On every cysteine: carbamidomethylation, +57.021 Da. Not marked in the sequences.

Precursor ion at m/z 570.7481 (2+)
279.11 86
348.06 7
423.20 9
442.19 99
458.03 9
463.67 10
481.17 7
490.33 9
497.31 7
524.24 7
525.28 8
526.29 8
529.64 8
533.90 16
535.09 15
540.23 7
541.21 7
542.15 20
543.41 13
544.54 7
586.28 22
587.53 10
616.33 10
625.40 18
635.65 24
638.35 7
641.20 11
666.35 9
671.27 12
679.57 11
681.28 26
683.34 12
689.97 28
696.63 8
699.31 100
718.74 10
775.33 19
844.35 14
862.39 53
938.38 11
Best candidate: DSYGYIYPY
Certainty: confident
Mods: none
Molecular formula: C56H69N9O17
Calculated mass: 1139.4811 Da
Precursor mass error: +0.4 ppm
Matched intensity: 59%
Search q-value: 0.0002
Labelled peaks: 279.11 y2, 442.19 y3, 775.33 y6, 938.38 y7, 423.20 b4, 586.28 b5, 699.31 b6, 862.39 b7, 348.06 b3-18, 681.28 b6-18, 844.35 b7-18, 671.27 a6

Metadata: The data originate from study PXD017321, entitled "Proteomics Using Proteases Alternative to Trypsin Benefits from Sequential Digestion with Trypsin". Origin (species): Schizosaccharomyces pombe OY26. Recorded for this sample: strain: oy26; material: whole cell lysate; extract: in-gel digest with AspN. Enzymatic digestion was performed using Asp-N. Which instrument and fragmentation? LTQ Orbitrap Elite and CID. Fragments were measured at unit resolution, so match them within 0.5 m/z.